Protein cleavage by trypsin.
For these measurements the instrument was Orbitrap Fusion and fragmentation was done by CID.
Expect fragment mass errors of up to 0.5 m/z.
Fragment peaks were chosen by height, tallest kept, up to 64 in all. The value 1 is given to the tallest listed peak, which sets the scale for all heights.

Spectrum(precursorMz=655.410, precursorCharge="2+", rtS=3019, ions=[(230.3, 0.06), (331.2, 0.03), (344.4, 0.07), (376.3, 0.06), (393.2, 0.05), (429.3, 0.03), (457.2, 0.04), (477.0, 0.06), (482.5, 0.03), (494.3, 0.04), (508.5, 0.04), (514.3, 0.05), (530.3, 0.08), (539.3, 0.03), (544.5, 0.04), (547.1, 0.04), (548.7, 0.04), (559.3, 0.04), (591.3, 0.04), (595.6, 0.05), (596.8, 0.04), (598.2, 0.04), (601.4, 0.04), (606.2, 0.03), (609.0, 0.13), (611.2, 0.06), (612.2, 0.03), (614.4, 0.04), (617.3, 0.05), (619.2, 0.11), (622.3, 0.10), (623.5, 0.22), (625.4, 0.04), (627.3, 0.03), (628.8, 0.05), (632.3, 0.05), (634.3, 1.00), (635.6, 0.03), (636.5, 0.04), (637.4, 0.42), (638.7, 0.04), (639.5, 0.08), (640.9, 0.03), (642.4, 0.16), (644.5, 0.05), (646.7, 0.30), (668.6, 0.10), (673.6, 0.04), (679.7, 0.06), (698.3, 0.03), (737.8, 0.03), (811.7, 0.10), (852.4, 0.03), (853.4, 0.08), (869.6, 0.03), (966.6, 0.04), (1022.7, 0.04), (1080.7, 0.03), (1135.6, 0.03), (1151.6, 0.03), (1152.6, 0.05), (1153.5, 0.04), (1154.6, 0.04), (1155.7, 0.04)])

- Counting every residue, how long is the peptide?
  It has 9 residues.

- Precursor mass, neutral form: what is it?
  Subtract 1.00728 from the m/z and multiply the result by 2: 1308.805 Da.

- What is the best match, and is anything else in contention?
  (+229.16)-NLGQPIK(+42.01)IR
Estimated confidence: very high, 99%

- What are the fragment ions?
  b1 344.4; a2 429.3; b3 514.3; b4-17 625.4; b4 642.4; prec-18^2 646.7; y5 668.6; y8 966.6; b7 1022.7

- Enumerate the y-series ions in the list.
  y5 and y8.